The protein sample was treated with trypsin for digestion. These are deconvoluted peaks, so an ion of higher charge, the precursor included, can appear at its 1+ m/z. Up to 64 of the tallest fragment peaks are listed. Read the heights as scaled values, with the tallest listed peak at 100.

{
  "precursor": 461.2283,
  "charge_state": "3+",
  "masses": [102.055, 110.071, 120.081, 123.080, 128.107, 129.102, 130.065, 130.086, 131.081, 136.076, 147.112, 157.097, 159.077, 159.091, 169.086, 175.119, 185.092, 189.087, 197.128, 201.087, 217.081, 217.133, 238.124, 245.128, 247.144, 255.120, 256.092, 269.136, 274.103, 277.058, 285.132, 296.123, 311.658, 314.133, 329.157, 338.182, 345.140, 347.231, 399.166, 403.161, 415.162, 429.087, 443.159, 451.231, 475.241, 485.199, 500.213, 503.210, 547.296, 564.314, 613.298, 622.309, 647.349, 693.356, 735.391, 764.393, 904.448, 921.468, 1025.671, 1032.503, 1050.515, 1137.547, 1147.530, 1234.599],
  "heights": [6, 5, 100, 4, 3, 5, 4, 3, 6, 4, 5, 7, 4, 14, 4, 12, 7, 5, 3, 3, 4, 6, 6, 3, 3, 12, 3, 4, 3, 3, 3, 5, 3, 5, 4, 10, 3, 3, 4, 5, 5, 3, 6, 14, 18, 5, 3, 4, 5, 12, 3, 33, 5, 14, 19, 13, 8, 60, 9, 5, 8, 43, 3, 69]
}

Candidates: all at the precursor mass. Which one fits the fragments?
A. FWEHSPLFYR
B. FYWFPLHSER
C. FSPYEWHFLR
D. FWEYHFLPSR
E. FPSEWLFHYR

It is E, FPSEWLFHYR. The b and y ion matches total 3 for A, 2 for B, 3 for C, 2 for D and 12 for E.

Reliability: confident, 99%
Annotation: 175.12 is y1; 338.18 is y2; 475.24 is y3; 238.12 is y3²⁺; 622.31 is y4; 311.66 is y4²⁺; 735.39 is y5; 921.47 is y6; 1050.52 is y7; 1137.55 is y8; 1234.60 is y9; 245.13 is b2; 904.45 is y6-NH3; 1032.50 is y7-H2O; 217.13 is a2; 157.10 is int. PS-CO; 185.09 is int. PS; 189.09 is int. SE-CO; 217.08 is int. SE; 285.13 is int. FH; 296.12 is int. PSE-H2O; 314.13 is int. PSE; 403.16 is int. SEW; 500.21 is int. PSEW; 613.30 is int. PSEWL; 102.06 is E immonium; 110.07 is H immonium; 120.08 is F immonium; 136.08 is Y immonium; 159.09 is W immonium